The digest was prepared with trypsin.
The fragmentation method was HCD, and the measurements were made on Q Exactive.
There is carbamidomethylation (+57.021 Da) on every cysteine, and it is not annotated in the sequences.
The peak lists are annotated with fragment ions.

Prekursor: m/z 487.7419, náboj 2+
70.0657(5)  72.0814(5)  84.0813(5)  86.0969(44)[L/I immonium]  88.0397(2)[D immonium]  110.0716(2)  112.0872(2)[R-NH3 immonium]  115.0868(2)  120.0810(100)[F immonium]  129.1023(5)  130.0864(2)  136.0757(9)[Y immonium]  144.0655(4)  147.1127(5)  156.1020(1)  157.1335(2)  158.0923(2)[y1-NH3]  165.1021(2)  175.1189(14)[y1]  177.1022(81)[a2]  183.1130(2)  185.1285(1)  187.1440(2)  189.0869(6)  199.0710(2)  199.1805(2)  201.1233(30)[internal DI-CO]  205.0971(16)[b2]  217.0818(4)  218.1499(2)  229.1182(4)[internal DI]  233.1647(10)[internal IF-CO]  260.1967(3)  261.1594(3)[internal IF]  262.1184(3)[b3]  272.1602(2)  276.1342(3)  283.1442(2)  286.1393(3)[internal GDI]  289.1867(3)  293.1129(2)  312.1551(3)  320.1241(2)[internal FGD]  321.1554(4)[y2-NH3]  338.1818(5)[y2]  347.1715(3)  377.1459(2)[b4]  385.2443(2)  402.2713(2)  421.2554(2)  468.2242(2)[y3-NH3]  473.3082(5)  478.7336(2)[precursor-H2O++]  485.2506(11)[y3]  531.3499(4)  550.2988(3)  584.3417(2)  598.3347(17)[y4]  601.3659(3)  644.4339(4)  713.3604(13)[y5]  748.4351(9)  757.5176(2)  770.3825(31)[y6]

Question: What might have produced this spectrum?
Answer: GFGDIFYR, probability 0.99

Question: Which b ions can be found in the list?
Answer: b2, b3 and b4.

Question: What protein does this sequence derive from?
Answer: Carboxyl transferase (Cthe_0699, A3DDA5, Acetivibrio thermocellus), residues 144 to 151; the same sequence is also encoded elsewhere (other genes: 1).